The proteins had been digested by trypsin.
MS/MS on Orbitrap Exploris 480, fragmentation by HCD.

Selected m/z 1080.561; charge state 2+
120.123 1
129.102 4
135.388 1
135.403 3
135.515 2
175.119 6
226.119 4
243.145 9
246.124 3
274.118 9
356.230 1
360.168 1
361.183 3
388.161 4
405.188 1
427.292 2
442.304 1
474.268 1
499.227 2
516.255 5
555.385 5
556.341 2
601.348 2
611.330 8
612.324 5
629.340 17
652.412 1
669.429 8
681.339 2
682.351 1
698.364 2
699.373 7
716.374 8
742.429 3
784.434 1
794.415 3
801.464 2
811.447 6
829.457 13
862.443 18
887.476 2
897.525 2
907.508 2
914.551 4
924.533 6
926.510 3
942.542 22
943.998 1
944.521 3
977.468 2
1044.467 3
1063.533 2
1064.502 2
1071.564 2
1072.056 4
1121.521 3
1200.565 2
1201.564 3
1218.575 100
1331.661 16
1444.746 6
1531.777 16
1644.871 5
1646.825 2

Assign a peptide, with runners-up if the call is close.
* SWNKLSLIPGSDYPQIADR, 99%

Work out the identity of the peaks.
175.12 is y1+; 361.18 is y3+; 474.27 is y4+; 699.37 is y6+; 862.44 is y7+; 977.47 is y8+; 1064.50 is y9+; 1121.52 is y10+; 1218.58 is y11+; 1331.66 is y12+; 1444.75 is y13+; 1531.78 is y14+; 1644.87 is y15+; 944.00 is y17++; 274.12 is b2+; 388.16 is b3+; 516.26 is b4+; 629.34 is b5+; 716.37 is b6+; 829.46 is b7+; 942.54 is b8+; 682.35 is y6-NH3+; 1200.57 is y11-H2O+; 499.23 is b4-NH3+; 611.33 is b5-H2O+; 698.36 is b6-H2O+; 811.45 is b7-H2O+; 924.53 is b8-H2O+; 246.12 is a2+; 360.17 is a3+; 601.35 is a5+; 801.46 is a7+; 914.55 is a8+; 226.12 is internal PQ; 243.15 is internal NK; 356.23 is internal NKL; 427.29 is internal LSLI; 442.30 is internal KLSL

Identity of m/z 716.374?
It is b6+ at m/z 716.374: the first 6 residues (SWNKLS), charge 1+.

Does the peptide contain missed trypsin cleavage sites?
The chain stayed uncut after K4, which makes 1.